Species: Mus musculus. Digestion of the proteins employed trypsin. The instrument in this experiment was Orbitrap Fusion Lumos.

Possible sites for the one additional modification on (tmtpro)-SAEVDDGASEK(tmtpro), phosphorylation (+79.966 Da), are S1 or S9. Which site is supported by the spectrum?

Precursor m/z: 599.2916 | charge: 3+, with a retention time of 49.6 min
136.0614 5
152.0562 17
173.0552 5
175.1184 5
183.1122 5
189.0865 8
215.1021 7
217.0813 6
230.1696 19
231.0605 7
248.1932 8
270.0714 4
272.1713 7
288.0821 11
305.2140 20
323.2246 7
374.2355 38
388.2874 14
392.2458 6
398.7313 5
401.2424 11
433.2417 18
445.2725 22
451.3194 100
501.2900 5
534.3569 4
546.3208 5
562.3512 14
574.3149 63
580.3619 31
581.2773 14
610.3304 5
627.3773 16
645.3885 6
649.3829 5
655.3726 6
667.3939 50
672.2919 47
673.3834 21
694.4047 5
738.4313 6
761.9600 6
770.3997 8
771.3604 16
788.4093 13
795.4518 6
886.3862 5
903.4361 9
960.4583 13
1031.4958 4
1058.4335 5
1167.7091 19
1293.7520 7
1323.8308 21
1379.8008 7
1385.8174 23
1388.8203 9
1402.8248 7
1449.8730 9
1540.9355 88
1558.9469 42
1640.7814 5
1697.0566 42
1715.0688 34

Take y3 at 667.3939, b3 at 672.2919 and b4 at 771.3604: this evidence fits S1 and not S9. It is on S1, making the peptide (tmtpro)-S(ph)AEVDDGASEK(tmtpro).

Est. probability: 99%
Marked peaks:
173.0552 → int(DG)
189.0865 → int(SE-CO)
215.1021 → int(VD)
217.0813 → int(SE)
231.0605 → int(DD)
288.0821 → int(DDG)
305.2140 → intact tag
445.2725 → b2-H3PO4
451.3194 → y1
562.3512 → y2-H2O
574.3149 → b3-H3PO4
580.3619 → y2
649.3829 → y3-H2O
667.3939 → y3
672.2919 → b3
673.3834 → b4-H3PO4
738.4313 → y4
771.3604 → b4
788.4093 → b5-H3PO4
795.4518 → y5
886.3862 → b5
903.4361 → b6-H3PO4
960.4583 → b7-H3PO4
1031.4958 → b8-H3PO4
1058.4335 → b7